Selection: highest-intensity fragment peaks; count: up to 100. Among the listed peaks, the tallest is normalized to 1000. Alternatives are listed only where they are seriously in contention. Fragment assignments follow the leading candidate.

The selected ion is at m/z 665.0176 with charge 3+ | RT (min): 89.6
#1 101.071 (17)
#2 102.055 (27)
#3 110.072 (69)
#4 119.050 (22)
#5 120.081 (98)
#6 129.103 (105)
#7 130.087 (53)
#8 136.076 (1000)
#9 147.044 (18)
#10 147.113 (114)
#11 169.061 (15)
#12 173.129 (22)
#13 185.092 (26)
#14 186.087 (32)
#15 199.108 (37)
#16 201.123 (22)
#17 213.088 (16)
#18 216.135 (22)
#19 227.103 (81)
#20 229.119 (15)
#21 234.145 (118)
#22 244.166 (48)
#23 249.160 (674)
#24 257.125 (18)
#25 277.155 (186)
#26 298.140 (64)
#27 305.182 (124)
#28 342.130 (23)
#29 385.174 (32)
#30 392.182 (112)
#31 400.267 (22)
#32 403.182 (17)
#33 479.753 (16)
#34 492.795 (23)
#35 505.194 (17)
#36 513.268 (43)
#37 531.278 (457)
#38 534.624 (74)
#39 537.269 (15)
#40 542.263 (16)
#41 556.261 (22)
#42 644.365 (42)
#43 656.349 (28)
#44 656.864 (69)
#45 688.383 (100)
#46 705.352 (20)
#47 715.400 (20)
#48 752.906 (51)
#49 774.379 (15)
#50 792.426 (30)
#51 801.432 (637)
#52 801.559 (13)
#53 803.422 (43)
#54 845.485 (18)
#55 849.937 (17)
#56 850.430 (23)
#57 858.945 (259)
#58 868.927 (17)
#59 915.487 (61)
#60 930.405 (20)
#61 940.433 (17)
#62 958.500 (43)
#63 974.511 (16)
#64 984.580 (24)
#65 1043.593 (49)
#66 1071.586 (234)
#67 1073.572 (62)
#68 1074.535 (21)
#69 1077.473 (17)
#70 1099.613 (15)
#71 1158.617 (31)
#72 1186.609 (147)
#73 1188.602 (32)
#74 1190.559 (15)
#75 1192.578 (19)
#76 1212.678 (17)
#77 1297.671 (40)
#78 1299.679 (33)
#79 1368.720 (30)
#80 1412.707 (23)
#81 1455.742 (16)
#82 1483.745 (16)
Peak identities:
m/z 147.113: y(1)
m/z 234.145: y(2)
m/z 305.182: y(3)
m/z 531.278: y(5)
m/z 644.365: y(6)
m/z 715.400: y(7)
m/z 984.580: y(9)
m/z 492.795: y(9)++
m/z 1099.613: y(10)
m/z 688.383: y(12)++
m/z 752.906: y(13)++
m/z 801.432: y(14)++
m/z 534.624: y(14)+++
m/z 858.945: y(15)++
m/z 915.487: y(16)++
m/z 277.155: b(2)
m/z 392.182: b(3)
m/z 129.103: y(1)-H2O
m/z 130.087: y(1)-NH3
m/z 216.135: y(2)-H2O
m/z 513.268: y(5)-H2O
m/z 792.426: y(14)-H2O++
m/z 849.937: y(15)-H2O++
m/z 850.430: y(15)-NH3++
m/z 249.160: a(2)
m/z 185.092: internal DP-CO
m/z 199.108: internal PE-CO
m/z 201.123: internal LD-CO
m/z 213.088: internal DP
m/z 227.103: internal PE
m/z 229.119: internal LD
m/z 298.140: internal PEA
m/z 342.130: internal DPE
m/z 385.174: internal PEAS
m/z 505.194: internal DPEY
m/z 774.379: internal PEYIDR
m/z 102.055: imm E
m/z 136.076: imm Y
Sequence: YLDPEYIDRIAIPEASK (prob. 0.99)
Modified residues: none
Chemical formula: C91H141N21O29
Monoisotopic mass: 1992.0204 Da
Mass error: +5.3 ppm
Intensity explained: 75%
Source protein: Dynactin subunit 3 (Dctn3, Q9Z0Y1)
Position in protein: 67-83
Organism: Mus musculus

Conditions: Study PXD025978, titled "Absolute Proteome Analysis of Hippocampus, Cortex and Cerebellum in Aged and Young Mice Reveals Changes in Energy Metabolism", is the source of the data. Species of origin: Mus musculus. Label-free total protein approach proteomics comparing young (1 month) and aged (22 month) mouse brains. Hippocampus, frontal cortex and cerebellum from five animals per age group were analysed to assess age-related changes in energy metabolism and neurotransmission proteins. Experimental condition: strain: C57BL/10J; extract: SDS lysate, MED FASP LysC and trypsin digest. Protein digestion was performed with trypsin. Acquisition: HCD on Q Exactive HF.